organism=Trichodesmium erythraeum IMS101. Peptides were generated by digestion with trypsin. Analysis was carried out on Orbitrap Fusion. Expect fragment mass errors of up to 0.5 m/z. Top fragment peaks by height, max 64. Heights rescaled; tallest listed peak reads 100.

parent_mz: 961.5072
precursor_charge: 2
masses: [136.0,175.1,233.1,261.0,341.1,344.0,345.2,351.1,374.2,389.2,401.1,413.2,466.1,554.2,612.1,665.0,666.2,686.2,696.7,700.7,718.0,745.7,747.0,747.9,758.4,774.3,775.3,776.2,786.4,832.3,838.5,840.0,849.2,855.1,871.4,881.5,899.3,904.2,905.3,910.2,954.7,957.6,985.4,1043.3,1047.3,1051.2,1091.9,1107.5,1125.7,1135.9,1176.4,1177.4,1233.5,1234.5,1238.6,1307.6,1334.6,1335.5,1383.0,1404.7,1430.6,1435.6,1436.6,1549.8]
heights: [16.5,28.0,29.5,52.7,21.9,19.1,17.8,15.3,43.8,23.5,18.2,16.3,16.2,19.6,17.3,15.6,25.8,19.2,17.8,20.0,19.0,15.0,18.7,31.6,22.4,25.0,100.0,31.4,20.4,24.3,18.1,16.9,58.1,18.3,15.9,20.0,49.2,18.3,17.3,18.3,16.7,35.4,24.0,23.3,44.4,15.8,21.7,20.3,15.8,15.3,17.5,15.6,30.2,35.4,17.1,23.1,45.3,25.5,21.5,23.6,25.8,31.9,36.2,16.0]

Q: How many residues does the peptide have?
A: A total of 18 residues.

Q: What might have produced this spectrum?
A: LFILTTGSQGEPMSALTR
Conf.: 99%

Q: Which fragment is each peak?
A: {"175.1": "y(1)+", "389.2": "y(3)+", "775.3": "y(7)+", "1176.4": "y(11)+", "1233.5": "y(12)+", "1334.6": "y(13)+", "1435.6": "y(14)+", "261.0": "b(2)+", "374.2": "b(3)+", "758.4": "y(7)-NH3+", "233.1": "a(2)+", "776.2": "y(7)+ isotope", "1177.4": "y(11)+ isotope", "1335.5": "y(13)+ isotope"}

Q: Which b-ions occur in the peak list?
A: b2 and b3.

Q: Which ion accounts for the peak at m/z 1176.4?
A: m/z 1176.4 is identified as y(11)+, representing the last 11 residues (SQGEPMSALTR), charge 1+.

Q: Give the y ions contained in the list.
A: y1, y3, y7, y11, y12, y13 and y14.